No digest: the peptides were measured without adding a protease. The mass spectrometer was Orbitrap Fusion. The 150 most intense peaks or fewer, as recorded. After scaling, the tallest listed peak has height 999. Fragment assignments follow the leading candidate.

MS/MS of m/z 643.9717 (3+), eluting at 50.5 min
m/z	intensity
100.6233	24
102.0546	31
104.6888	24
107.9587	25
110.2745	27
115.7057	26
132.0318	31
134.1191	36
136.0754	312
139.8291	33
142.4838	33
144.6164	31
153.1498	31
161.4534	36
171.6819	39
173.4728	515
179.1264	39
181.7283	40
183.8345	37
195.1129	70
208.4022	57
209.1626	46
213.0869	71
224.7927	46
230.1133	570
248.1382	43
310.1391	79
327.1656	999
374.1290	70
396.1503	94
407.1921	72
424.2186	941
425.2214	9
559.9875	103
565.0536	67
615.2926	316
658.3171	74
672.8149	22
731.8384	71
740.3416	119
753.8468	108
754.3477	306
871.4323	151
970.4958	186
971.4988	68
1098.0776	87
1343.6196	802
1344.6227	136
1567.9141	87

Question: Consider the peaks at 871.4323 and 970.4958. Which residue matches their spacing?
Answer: That is a gap of 99.0635, so it matches valine (V) (residue mass 99.0684).

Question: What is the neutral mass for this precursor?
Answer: Multiplying (m/z − 1.00728) by 3 gives a neutral mass of 1928.893 Da.

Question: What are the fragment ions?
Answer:
a(1): 102.0546
imm. Y: 136.0754
int PP: 195.1129
y(2)-NH3: 213.0869
y(2): 230.1133
y(3)-NH3: 310.1391
y(3): 327.1656
int SGDN: 374.1290
b(3): 396.1503
y(4)-NH3: 407.1921
y(4): 424.2186
y(4)+i: 425.2214
b(11)^2: 615.2926
b(6)-H2O: 740.3416
b(13)^2: 753.8468
b(7): 871.4323
b(8): 970.4958
b(8)+i: 971.4988
b(12): 1343.6196
b(12)+i: 1344.6227

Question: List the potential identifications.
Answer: [Acetyl]-SHEKSFLVSGDNYPPPN
Estimated confidence: 99%
Other contenders: none